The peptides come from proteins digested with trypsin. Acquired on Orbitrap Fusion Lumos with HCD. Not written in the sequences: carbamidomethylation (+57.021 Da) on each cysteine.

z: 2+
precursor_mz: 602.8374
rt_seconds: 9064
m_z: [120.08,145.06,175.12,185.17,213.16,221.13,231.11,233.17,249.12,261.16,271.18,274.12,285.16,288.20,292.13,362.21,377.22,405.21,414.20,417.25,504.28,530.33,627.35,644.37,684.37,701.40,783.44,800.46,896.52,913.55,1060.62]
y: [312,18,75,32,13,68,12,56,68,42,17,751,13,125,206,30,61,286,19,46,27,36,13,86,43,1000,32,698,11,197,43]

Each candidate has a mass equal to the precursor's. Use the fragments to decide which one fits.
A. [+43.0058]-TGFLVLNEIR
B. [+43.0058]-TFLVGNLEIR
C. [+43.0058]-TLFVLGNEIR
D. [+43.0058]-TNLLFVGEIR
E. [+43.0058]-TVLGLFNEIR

B

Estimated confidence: good
Peaks accounted for: 120.08 = immonium F, 145.06 = b1, 175.12 = y1, 185.17 = LV-CO internal, 213.16 = LV internal, 233.17 = FL-CO internal, 261.16 = FL internal, 271.18 = y2-NH3, 274.12 = b2-H2O, 285.16 = GNL internal, 288.20 = y2, 292.13 = b2, 377.22 = a3, 405.21 = b3, 414.20 = GNLE internal, 417.25 = y3, 504.28 = b4, 530.33 = y4, 627.35 = y5-NH3, 644.37 = y5, 684.37 = y6-NH3, 701.40 = y6, 783.44 = y7-NH3, 800.46 = y7, 896.52 = y8-NH3, 913.55 = y8, 1060.62 = y9